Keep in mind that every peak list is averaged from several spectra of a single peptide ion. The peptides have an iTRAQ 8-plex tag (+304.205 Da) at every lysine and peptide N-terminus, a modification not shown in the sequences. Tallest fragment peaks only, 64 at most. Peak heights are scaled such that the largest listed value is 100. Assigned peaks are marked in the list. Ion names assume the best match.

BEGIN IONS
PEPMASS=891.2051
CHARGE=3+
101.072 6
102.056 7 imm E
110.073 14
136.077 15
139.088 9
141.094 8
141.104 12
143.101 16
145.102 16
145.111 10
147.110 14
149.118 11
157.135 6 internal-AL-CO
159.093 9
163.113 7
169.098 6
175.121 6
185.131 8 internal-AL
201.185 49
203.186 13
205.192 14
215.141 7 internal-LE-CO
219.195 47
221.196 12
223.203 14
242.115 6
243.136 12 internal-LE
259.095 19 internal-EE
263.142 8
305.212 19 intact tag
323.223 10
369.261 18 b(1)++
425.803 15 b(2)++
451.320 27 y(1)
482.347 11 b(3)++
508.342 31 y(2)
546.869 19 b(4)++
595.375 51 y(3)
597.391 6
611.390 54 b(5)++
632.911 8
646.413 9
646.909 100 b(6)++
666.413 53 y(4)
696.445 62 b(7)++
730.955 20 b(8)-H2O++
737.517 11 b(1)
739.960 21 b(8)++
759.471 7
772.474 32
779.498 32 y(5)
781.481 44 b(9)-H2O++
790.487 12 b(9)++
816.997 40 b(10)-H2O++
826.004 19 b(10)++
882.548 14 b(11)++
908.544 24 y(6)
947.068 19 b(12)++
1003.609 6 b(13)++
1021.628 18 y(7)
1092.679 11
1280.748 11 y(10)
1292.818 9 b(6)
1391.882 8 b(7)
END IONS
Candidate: KILEEAVSTALELASGK (confidence 99%)
Elemental formula: C98[13C]21H207N28[15N]3O36
Calculated mass: 2670.5936 Da
Backbone bonds with an ion: 16 of 16
Organism: Escherichia coli
Residues the ladder does not order: none

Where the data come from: The sample is from Escherichia coli. Fragmentation was carried out by HCD.